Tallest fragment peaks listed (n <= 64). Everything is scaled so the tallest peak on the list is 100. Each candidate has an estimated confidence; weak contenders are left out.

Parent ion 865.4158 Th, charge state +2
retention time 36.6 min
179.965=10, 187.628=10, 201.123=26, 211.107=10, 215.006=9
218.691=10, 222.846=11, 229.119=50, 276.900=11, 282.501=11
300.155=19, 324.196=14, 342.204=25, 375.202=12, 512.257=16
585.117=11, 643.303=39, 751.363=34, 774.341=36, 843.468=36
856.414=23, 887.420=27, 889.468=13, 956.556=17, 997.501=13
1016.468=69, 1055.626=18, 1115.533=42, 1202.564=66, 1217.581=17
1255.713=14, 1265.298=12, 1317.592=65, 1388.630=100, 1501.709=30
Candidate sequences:
1. EVIADSVELMMHAER (99%)
Mass error: -0.3 ppm; Explained intensity: 76%; Bond coverage: 11 of 14; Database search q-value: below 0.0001; Protein match: Dihydroxy-acid dehydratase (ilvD, A0A0D8FWM1); Residues the ladder does not order: E1-V2, A13-R15
Fragment ions: 201.123 -> a2, 211.107 -> b2-H2O, 229.119 -> b2, 300.155 -> internal IAD, 324.196 -> b3-H2O, 342.204 -> b3, 375.202 -> y3, 512.257 -> y4, 643.303 -> y5, 751.363 -> y13(2+), 774.341 -> y6, 856.414 -> precursor-H2O(2+), 887.420 -> y7, 1016.468 -> y8, 1115.533 -> y9, 1202.564 -> y10, 1317.592 -> y11, 1388.630 -> y12, 1501.709 -> y13

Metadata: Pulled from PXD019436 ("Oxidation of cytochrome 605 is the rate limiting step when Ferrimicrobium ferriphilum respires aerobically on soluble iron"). The specimen is from Ferrimicrobium acidiphilum DSM 19497. Experimental condition: strain: DSM 19497; material: cells. Digestion was done with trypsin. The fragmentation method was HCD, and the measurements were made on Orbitrap Fusion.